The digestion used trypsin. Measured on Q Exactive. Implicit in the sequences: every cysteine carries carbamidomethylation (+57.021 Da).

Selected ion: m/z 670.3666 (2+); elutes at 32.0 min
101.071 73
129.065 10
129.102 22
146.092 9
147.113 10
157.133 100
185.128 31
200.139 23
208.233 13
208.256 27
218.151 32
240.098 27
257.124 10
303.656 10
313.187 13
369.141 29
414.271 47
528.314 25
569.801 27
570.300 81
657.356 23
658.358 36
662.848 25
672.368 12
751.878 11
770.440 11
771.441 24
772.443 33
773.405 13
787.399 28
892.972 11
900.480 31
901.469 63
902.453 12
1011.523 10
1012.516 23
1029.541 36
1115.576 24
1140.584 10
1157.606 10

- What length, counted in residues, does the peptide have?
  The peptide is 12 residues long.

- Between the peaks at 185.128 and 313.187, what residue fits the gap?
  A difference of 128.059 is observed; it matches glutamine (Q), residue mass 128.059.

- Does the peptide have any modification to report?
  No modification to report.

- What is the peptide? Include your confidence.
  AIQQEIENPVAK (99%)

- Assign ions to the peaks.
  147.11 [y1] | 218.15 [y2] | 414.27 [y4] | 528.31 [y5] | 657.36 [y6] | 770.44 [y7] | 185.13 [b2] | 313.19 [b3] | 129.10 [y1-H2O] | 200.14 [y2-H2O] | 157.13 [a2] | 101.07 [Q immonium]

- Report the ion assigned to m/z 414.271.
  The ion at m/z 414.271 is y4, corresponding to the last 4 residues (PVAK), charge 1+.

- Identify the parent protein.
  Chaperone protein ClpB (clpB, A0AAE8T104, Burkholderia cepacia), residues 825 to 836; the same sequence is also encoded elsewhere (other genes: 1).